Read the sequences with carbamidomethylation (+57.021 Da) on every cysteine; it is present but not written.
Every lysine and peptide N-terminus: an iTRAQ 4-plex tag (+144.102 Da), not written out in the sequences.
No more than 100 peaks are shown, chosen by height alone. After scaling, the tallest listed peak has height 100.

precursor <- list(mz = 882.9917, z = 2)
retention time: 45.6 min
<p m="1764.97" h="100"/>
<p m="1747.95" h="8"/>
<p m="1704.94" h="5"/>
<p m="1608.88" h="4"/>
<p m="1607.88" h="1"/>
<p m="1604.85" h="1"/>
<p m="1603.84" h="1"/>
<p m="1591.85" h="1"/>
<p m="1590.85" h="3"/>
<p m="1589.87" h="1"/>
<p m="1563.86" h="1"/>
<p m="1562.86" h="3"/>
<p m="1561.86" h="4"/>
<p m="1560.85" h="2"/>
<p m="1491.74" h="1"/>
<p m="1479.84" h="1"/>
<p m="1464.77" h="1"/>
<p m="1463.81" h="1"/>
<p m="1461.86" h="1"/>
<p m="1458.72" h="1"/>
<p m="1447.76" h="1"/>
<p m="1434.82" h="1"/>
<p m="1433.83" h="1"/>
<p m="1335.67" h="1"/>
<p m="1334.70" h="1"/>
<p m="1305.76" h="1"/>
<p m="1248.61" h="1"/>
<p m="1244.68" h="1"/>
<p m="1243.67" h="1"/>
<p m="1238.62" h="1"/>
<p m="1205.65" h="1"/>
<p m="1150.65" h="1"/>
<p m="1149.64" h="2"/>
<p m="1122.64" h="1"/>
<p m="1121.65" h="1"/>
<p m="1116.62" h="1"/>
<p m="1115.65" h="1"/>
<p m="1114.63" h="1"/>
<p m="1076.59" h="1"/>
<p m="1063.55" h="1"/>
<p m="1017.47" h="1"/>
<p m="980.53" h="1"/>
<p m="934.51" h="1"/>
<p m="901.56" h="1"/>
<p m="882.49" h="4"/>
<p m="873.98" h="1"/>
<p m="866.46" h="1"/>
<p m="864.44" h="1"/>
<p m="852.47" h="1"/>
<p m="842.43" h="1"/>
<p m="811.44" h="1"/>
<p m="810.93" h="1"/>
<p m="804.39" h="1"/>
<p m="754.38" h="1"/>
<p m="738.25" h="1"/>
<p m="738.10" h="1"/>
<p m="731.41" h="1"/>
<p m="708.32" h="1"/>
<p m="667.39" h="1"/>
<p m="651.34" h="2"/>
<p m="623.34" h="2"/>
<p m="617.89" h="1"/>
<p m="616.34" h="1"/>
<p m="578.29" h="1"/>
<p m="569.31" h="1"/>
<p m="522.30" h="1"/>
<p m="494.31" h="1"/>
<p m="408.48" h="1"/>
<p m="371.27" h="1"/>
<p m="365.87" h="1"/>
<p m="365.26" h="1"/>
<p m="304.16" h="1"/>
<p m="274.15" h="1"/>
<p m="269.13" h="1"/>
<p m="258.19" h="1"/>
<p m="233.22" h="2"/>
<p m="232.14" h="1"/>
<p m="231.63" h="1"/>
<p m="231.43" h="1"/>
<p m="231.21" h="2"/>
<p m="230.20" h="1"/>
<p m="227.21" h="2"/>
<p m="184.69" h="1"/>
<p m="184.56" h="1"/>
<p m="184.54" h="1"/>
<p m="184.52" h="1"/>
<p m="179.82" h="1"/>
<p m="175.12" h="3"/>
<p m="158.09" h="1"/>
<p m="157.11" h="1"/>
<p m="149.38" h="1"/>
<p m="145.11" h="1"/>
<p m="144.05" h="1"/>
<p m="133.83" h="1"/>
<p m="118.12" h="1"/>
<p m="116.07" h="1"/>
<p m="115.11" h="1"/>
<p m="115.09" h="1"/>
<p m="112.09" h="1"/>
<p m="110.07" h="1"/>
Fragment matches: y1 +R at 175.12 | y2 +E at 304.16 | y5 +LAQ at 616.34 | y7 +PE at 842.43 | y8 +K at 1114.63 | y9 +E at 1243.67 | b1 +L at 258.19 | b2 +I at 371.27 | b3 +E(na) at 522.30 | b4 +E at 651.34 | b7 +KPE at 1149.64 | b9^2+ +LA at 667.39 | b10^2+ +Q at 731.41 | b11 +E at 1590.85 | y1-18 at 157.11 | y1-17 at 158.09 | b8-17^2+ at 623.34 | a1 at 230.20 | a3 at 494.31 | a7 at 1121.65 | a11 at 1562.86 | precursor-18^2+ at 873.98 | precursor at 1764.97 | imm R-17 at 112.09 | whole tag at 145.11 | reporter at 115.11 | a7 iso1 at 1122.64 | b7 iso1 at 1150.65 | y9 iso1 at 1244.68 | a11 iso1 at 1563.86 | b11 iso1 at 1591.85
Proposed sequence: LIEEKPELAQER plus a sodium ion in place of a proton (+21.982 Da), site not determined
Probability correct: 40%
Competing matches: none of these 60%

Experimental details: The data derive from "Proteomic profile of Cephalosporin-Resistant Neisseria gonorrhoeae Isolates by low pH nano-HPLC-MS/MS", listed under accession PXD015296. The sample was prepared from Neisseria gonorrhoeae. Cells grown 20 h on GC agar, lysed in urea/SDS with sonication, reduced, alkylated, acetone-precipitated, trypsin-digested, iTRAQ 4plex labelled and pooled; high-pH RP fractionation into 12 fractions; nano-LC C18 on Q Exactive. Experimental condition: material: cells; medium: GC agar; time: 20 h growth; extract: whole-cell lysate, tryptic peptides; itraq channels: reference strain ATCC 49226 (114) and three cephalosporin-resistant clinical isolates (115, 116, 117). For digestion, trypsin was used. Instrument used: Q Exactive.